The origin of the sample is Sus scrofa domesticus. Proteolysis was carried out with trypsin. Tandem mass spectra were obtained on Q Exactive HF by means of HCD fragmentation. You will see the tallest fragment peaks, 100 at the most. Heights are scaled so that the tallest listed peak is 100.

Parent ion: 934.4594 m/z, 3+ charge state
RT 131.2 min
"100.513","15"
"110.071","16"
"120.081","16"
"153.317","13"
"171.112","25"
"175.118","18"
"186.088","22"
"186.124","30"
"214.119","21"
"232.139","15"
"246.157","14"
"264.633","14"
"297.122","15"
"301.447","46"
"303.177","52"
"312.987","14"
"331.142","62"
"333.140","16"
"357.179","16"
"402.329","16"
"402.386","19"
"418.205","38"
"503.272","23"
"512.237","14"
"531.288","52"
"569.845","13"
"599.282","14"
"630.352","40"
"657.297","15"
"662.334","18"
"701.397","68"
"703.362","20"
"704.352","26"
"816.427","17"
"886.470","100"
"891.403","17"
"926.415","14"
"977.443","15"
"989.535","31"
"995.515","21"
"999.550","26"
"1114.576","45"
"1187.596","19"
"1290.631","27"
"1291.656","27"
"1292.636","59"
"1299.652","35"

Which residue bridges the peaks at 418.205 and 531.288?
The separation is 113.083, consistent with leucine or isoleucine (L/I) at residue mass 113.084.

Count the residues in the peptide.
26 residues in total.

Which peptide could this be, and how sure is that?
NVEQWQGQYAGLQGQDLGQAVLDAGR - 99%

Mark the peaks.
y1+ at 175.118, int(QG) at 186.088, a2+ at 186.124, b2+ at 214.119, y2+ at 232.139, y3+ at 303.177, y4+ at 418.205, y5+ at 531.288, y6+ at 630.352, b5+ at 657.297, y7+ at 701.397, y9+ at 886.470, y10+ at 999.550, y11+ at 1114.576, y13+ at 1299.652
Apparently also in the isolation window: AVC(cam)MLSNTTAIAEAWAR/2 at m/z 932.96, with b2+ at 171.112, y2+ at 246.157, b3+ at 331.142, y4+ at 503.272, y7+ at 816.427, y12+ at 1290.631